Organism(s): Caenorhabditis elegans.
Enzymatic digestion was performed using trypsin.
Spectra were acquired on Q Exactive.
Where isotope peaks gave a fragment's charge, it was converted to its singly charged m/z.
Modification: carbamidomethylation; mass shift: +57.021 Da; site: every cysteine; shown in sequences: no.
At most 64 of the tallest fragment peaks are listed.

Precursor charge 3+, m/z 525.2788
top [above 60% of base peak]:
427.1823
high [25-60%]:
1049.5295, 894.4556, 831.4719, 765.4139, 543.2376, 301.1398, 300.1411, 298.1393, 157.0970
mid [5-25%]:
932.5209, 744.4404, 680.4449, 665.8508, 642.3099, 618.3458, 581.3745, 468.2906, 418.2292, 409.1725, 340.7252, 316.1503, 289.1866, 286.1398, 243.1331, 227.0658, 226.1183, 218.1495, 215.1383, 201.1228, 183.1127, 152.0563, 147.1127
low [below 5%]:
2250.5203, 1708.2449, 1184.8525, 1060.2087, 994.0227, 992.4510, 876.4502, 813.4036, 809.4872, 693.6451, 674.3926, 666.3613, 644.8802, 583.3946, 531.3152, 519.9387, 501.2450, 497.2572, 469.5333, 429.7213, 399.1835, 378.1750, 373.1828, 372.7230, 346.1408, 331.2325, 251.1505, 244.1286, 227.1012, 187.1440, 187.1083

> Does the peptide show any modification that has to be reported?
Negative.

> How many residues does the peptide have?
Length: 14 residues.

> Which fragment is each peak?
{"147.1127": "y1", "218.1495": "y2", "331.2325": "y3", "468.2906": "y4", "581.3745": "y5", "744.4404": "y6", "372.7230": "y6^2+", "831.4719": "y7", "932.5209": "y8", "665.8508": "y12^2+", "244.1286": "b2", "543.2376": "b5", "642.3099": "b6", "201.1228": "y2-17", "226.1183": "b2-18", "227.1012": "b2-17", "298.1393": "internal-DVT-18", "316.1503": "internal-DVT", "399.1835": "internal-PSDV", "501.2450": "internal-SYLH"}

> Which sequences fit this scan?
KDPSDVTSYLHLAK
Conf.: 99%